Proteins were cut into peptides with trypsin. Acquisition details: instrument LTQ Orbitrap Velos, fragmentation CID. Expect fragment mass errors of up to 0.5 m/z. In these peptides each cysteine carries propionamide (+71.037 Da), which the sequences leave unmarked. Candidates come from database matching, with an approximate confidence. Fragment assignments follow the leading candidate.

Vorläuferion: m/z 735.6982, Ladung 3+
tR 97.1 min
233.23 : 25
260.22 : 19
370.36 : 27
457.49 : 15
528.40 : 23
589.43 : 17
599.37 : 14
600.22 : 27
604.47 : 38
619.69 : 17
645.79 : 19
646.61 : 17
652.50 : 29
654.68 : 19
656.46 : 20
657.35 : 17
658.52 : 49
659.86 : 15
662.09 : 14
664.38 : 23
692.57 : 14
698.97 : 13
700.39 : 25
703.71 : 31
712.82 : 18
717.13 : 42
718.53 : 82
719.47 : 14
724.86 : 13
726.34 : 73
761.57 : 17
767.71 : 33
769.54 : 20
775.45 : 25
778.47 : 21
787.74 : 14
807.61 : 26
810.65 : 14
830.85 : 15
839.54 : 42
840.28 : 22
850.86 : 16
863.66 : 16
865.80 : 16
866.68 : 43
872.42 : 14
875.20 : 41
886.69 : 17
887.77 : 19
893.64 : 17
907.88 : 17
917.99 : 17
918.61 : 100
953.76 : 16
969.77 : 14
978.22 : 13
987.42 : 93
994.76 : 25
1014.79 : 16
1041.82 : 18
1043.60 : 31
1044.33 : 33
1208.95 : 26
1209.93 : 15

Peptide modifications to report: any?
No, there is none to report.

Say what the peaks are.
233.23 [y(2) +IT]; 370.36 [y(3) +H]; 457.49 [y(4) +S]; 528.40 [y(5) +A]; 656.46 [y(6) +Q]; 769.54 [y(7) +I]; 726.34 [b(6)]; 619.69 [b(11)²⁺]; 775.45 [b(14)²⁺ +AQI]; 839.54 [b(15)²⁺ +Q]; 875.20 [b(16)²⁺ +A]; 918.61 [b(17)²⁺ +S]; 987.42 [b(18)²⁺ +H]; 658.52 [b(18)³⁺]; 1043.60 [b(19)²⁺ +I]; 978.22 [b(18)-H2O²⁺]

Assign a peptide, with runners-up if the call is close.
#1 SNHEEEVADLLAQIQASHIT (very strong)

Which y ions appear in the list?
y2, y3, y4, y5, y6 and y7.

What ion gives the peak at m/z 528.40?
The ion observed at m/z 528.40 is y(5). It represents the last 5 residues (ASHIT), charge 1+.

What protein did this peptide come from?
Neurofilament medium polypeptide (NEFM, P07197), residues 236 to 255.